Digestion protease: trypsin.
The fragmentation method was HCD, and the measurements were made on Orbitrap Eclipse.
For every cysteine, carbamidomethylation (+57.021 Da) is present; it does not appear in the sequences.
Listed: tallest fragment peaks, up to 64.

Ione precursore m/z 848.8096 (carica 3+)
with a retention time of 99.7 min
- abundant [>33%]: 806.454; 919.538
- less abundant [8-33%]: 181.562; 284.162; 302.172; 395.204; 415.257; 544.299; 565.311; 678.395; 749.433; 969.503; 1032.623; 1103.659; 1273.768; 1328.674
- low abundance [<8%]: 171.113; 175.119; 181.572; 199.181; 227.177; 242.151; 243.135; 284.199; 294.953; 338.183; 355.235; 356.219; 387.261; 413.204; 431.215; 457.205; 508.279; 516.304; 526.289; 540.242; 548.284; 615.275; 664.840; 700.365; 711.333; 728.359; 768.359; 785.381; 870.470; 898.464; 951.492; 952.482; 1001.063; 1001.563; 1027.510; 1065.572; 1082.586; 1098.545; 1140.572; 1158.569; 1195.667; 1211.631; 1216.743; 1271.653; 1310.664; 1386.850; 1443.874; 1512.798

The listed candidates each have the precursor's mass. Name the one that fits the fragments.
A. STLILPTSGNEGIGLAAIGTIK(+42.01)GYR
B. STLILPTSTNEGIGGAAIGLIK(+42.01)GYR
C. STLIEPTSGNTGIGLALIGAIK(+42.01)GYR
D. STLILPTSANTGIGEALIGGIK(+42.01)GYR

C: STLIEPTSGNTGIGLALIGAIK(+42.01)GYR. Totals of matched b and y ions: 8 for A, 11 for B, 22 for C and 8 for D.

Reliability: confident, 99%
Annotated peaks: 171.113 (internal-GI); 175.119 (y1); 199.181 (internal-LI-CO); 227.177 (internal-LI); 242.151 (internal-GLA); 243.135 (internal-IE); 284.162 (b3-H2O); 284.199 (internal-IK(+42.01)); 302.172 (b3); 338.183 (y2); 355.235 (internal-AIK(+42.01)); 356.219 (internal-LIE); 387.261 (a4); 395.204 (y3); 415.257 (b4); 457.205 (internal-PTSGN); 516.304 (a5); 526.289 (b5-H2O); 544.299 (b5); 548.284 (y4-NH3); 565.311 (y4); 678.395 (y5); 749.433 (y6); 806.454 (y7); 919.538 (y8); 1001.063 (y20 2+); 1001.563 (y20 2+ M+1); 1032.623 (y9); 1103.659 (y10); 1158.569 (b12); 1216.743 (y11); 1271.653 (b13); 1273.768 (y12); 1310.664 (b14-H2O); 1328.674 (b14); 1386.850 (y13); 1443.874 (y14); 1512.798 (b16)